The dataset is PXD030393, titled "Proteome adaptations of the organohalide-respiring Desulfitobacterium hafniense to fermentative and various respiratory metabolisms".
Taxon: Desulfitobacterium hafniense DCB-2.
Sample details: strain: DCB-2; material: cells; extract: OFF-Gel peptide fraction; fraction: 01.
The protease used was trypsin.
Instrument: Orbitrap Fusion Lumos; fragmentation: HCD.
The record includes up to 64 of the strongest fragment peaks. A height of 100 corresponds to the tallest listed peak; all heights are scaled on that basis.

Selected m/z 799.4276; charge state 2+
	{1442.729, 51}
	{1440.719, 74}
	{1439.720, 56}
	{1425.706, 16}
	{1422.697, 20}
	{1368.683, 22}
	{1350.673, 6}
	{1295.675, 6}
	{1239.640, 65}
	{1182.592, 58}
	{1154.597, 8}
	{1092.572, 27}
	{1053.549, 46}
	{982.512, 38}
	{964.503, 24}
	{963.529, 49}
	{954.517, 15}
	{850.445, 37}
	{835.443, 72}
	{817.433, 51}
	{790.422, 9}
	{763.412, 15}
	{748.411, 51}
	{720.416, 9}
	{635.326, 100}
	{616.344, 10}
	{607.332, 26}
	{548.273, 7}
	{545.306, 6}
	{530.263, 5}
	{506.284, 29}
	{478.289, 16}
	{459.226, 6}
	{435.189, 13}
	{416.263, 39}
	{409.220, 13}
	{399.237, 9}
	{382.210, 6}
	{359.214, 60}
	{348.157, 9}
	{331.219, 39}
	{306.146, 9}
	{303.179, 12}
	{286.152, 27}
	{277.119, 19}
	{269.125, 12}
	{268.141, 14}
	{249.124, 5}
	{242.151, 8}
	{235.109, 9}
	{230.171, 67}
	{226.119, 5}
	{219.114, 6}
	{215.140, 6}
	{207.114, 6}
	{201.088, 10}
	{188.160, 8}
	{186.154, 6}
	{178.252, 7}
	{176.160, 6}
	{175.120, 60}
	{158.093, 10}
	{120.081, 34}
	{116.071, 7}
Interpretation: [TMT6plex]-EFEISFAEIQR
Posterior probability: 0.99
Modifications: a TMT 6/10/11-plex tag on the N-terminus
Elemental formula: C70[13C]4H113N16[15N]O22
Error: +3.5 ppm
Matched intensity: 78%
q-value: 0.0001
Protein's organism: Desulfitobacterium hafniense
Order taken from the database: none
Ions assigned: y1 +R (175.120); y2 +Q (303.179); y3 +I (416.263); y4 +E (545.306); y5 +A (616.344); y6 +F (763.412); y6++ (382.210); y7 +S (850.445); y8 +I (963.529); y9 +E (1092.572); y10 +F (1239.640); b1 +[TMT6plex]-E (359.214); b2 +F (506.284); b3 +E (635.326); b4 +I (748.411); b5 +S (835.443); b6 +F (982.512); b7 +A (1053.549); b8 +E (1182.592); b9 +I (1295.675); y1-NH3 (158.093); y2-NH3 (286.152); y3-NH3 (399.237); b5-H2O (817.433); b6-H2O (964.503); a1 (331.219); a2 (478.289); a3 (607.332); a4 (720.416); a6 (954.517); a8 (1154.597); parent-H2O++ (790.422); AE internal (201.088); SF-CO internal (207.114); FA internal (219.114); SF internal (235.109); IQ internal (242.151); FE-CO internal (249.124); FE internal (277.119); SFA internal (306.146); FAE internal (348.157); SFAE internal (435.189); F immonium (120.081); tag ion (230.171)